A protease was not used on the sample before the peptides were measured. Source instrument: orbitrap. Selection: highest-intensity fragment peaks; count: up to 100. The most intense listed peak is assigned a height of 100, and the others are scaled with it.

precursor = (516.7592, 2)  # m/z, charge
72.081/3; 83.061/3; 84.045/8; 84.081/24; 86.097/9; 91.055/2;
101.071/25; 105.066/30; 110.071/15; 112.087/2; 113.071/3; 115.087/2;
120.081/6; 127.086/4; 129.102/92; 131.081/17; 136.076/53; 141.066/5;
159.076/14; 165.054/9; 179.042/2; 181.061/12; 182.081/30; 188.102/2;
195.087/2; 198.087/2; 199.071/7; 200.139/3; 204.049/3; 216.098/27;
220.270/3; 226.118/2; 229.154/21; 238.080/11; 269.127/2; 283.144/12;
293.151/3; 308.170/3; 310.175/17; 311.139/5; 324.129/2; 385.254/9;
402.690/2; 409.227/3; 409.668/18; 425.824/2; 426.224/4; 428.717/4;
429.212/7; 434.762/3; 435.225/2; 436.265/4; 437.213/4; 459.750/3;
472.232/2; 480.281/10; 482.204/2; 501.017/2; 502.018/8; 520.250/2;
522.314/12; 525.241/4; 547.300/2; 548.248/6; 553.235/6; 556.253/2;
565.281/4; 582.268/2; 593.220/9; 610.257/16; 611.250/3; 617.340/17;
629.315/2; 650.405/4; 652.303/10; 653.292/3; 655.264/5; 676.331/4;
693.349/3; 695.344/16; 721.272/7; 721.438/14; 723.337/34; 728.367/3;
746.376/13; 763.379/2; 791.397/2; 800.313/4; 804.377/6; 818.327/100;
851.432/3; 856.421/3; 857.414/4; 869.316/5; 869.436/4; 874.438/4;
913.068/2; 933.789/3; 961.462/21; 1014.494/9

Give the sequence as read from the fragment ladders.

Converting the precursor at m/z 516.7592 (2+) to neutral mass gives 1031.504 Da.

y fragments, read from the C-terminus, starting with one water and one proton (19.018):
y1 182.081: +163.063 = Y
y2 310.175: +128.094 = K
y4 480.281: +170.106 = tentatively A + V, or G + L/I, order unknown
y5 617.340: +137.059 = H
y6 746.376: +129.036 = E
y7 874.438: +128.062 = Q
y8 961.462: +87.024 = S
From the last y ion to the intact peptide (MH+): 71.05 = A

b ladder, read from the N-terminal end, beginning with a proton (1.007):
b2 159.076: +158.069 = tentatively A + S, or G + T, order unknown
b ion 553.235: +394.159 = a gap (residues unknown)
b ion 610.257: +57.022 = G
b ion 723.337: +113.080 = L/I
b ion 851.432: +128.095 = K
Beyond the last b ion, up to the whole peptide (MH+, less water): 163.07 = Y

We match the spectrum to ASQEHGLKY, calculated mass 1031.504 Da. Telling L from I takes more than these masses.

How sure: secure
Peak labels:
Y immonium	136.076
b7	723.337
y1	182.081
Q immonium	101.071
K-NH3 immonium	84.081
y8	961.462
a2	131.081
y5	617.340
y2	310.175
b6	610.257
a7	695.344
H immonium	110.071
b2	159.076
y6	746.376
y4	480.281
L/I immonium	86.097
E-H2O immonium	84.045
y7-NH3^2	429.212
b5	553.235
b2-H2O	141.066
b8^2	426.224
y7	874.438
a5	525.241
y7-H2O^2	428.717
y7-NH3	857.414
int. EHGL	437.213
int. HGLK	436.265
y6-H2O	728.367
b8	851.432
y7-H2O	856.421
y2-NH3	293.151
int. HGL	308.170
y8-H2O^2	472.232
int. EHG	324.129
b3-H2O	269.127